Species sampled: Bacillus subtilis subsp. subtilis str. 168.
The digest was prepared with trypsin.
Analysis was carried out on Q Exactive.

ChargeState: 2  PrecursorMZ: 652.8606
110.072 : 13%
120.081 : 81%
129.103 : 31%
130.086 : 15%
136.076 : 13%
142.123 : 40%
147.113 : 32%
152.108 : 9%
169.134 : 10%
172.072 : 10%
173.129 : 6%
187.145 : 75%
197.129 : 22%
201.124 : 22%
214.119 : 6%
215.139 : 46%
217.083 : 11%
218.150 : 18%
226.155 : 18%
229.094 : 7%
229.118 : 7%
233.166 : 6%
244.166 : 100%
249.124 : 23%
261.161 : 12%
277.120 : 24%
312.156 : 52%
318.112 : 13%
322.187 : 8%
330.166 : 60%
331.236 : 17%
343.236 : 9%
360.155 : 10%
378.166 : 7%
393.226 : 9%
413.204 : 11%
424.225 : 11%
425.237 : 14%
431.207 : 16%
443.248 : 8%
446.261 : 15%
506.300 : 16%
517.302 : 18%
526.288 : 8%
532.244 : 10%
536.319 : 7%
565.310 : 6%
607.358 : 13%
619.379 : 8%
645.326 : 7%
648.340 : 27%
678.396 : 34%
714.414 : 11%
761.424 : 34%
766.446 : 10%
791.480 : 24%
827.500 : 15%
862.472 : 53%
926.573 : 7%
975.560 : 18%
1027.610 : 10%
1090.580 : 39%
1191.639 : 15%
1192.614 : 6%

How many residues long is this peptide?
12 residues long.

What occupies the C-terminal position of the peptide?
Lysine [K].

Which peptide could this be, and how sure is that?
1) ITDLTLMADIAK (confidence 99%)

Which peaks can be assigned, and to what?
y1 = 147.11, y2 = 218.15, y3 = 331.24, y4 = 446.26, y5 = 517.30, y6 = 648.34, y7 = 761.42, y8 = 862.47, y9 = 975.56, y10 = 1090.58, y11 = 1191.64, b2 = 215.14, b3 = 330.17, b4 = 443.25, y1-18 = 129.10, y1-17 = 130.09, y2-17 = 201.12, b2-18 = 197.13, b3-18 = 312.16, b4-18 = 425.24, b5-18 = 526.29, a2 = 187.15, internal TD = 217.08, internal DL = 229.12, internal MAD = 318.11

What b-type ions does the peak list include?
b2, b3 and b4.

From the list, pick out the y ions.
y1, y2, y3, y4, y5, y6, y7, y8, y9, y10 and y11.

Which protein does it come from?
Cystathionine gamma-lyase (mccB, O05394), residues 150 to 161.

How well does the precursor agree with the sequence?
That is an error of +0.7 ppm, since the calculated m/z is 652.8601.